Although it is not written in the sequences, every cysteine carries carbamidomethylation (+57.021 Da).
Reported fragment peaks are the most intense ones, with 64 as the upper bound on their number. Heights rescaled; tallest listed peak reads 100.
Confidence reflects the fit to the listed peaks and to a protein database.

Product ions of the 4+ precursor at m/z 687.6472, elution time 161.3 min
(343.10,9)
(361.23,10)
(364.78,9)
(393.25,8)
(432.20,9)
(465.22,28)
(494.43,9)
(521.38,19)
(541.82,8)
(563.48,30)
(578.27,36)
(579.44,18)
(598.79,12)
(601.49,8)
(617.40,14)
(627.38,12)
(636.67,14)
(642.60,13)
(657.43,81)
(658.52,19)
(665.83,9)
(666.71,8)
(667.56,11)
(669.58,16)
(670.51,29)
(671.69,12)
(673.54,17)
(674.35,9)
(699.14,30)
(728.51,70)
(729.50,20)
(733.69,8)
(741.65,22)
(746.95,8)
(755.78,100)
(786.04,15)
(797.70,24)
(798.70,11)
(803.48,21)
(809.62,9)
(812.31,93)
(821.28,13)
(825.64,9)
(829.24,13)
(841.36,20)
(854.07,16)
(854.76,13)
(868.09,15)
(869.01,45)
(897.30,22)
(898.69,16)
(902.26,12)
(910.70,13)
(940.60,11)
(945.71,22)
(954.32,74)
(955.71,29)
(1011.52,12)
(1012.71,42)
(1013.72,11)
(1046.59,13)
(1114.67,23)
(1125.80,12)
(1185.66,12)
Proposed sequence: IGVIESLLDKVDNLIIGGGLAYTFVK
Reliability: 99%
Competing matches: n/a
Mods: none; Chemical formula: C128H211N29O37; Calculated monoisotopic mass: 2746.5521 Da; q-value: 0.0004; Protein match: Phosphoglycerate kinase (pgk, P40924); Order not fixed by the main ion series: I1-L8, K10-D12, F24-K26
Peak annotations: b14^2 755.78, b15^2 812.31, y5 657.43, b19^2 954.32, y6 728.51, b16^2 869.01, y10 1012.71, b13^2 699.14, y11^2 563.48, y9 955.71, b17^2 897.30, y6 isotope 729.50, y5 isotope 658.52, y8 898.69, b21^2 1046.59, y11 1125.80, y10 isotope 1013.72, b9 940.60, y4 494.43, b8 825.64, y14^2 733.69, y3 393.25

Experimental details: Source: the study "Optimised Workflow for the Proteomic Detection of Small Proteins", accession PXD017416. Taxon: Bacillus subtilis subsp. subtilis str. 168. Enzyme used for proteolysis: trypsin. Fragmentation mode: CID. MS2 resolution: low (0.5 m/z tolerance).